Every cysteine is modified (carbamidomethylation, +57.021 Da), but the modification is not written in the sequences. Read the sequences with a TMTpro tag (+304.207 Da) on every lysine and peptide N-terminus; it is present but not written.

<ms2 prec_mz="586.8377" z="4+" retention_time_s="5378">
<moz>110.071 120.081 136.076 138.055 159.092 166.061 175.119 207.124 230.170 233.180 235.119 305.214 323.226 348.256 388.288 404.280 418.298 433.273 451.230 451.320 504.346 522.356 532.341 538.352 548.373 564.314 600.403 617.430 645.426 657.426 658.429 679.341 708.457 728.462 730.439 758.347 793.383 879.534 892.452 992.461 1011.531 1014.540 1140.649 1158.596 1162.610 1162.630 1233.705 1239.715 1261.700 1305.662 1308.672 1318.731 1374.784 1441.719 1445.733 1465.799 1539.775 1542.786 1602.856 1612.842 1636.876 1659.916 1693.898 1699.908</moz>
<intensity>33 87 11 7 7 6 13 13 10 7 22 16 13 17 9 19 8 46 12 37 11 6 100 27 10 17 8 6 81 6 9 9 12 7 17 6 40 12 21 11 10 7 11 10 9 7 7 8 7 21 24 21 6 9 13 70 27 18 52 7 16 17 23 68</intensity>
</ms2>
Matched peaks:
110.071: H immonium
120.081: F immonium
207.124: int(PH-28)
235.119: int(PH)
305.214: whole tag
433.273: b(2)
451.320: y(1)
504.346: a(3)
532.341: b(3)
538.352: y(2)
617.430: a(4)
645.426: b(4)
708.457: y(4)
879.534: b(6)
1140.649: b(8)
1239.715: b(9)
1318.731: y(9)
1465.799: y(10)
1602.856: y(11)
1636.876: b(12)
1693.898: b(13)
1699.908: y(12)
What it could be: {"GAVLPHFNVLFDGLSK and a sodium ion in place of a proton (+21.982 Da), position not fixed by the fragments": "good, 90%"}
From protein: Protein VAC14 homolog (Vac14, Q80W92)
Protein positions: 126-141
Protein's organism: Rattus norvegicus
Measured neutral mass: 2343.322 Da

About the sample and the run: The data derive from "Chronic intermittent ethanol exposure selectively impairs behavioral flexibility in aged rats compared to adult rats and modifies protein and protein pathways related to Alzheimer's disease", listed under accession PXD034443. Organism(s): Rattus norvegicus. Conditions of this sample: material: hippocampus; time: aged (70 weeks old at start); tmt mix: ethanol gavage and water gavage rats; fraction: 21. The peptides come from proteins digested with trypsin. MS/MS acquired on Q Exactive HF.